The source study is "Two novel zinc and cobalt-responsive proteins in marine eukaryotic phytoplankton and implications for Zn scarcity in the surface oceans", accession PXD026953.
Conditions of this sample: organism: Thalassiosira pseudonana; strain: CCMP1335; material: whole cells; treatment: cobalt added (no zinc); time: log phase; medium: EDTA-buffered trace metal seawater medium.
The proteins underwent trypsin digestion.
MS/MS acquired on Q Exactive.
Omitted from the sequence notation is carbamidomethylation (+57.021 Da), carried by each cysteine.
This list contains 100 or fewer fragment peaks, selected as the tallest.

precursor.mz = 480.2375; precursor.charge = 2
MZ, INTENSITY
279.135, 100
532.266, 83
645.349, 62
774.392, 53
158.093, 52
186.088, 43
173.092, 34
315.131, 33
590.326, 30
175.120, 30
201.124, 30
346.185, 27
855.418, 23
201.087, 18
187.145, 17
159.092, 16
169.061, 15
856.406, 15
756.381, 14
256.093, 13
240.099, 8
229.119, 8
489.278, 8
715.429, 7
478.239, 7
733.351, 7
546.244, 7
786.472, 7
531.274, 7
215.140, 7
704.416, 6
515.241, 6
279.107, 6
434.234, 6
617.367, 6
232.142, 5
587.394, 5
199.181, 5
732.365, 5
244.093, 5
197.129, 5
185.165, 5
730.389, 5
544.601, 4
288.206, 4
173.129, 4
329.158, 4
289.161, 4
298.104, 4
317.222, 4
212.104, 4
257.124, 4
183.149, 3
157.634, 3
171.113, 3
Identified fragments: 175.12 = y1; 232.14 = y2; 346.19 = y3; 532.27 = y4; 645.35 = y5; 774.39 = y6; 186.09 = b2; 315.13 = b3; 329.16 = y3-NH3; 515.24 = y4-NH3; 756.38 = y6-H2O; 169.06 = b2-NH3; 298.10 = b3-NH3; 158.09 = a2; 173.09 = AE-CO internal; 201.09 = AE internal; 159.09 = imm(W)
Proposed peptide: NAEIWNGR
ID confidence: 0.99
PTMs: none
Molecular formula: C41H62N14O13
Calculated monoisotopic mass: 958.4621 Da
Precursor neutral mass: 958.460 Da
Stretches of unproven order: N1-A2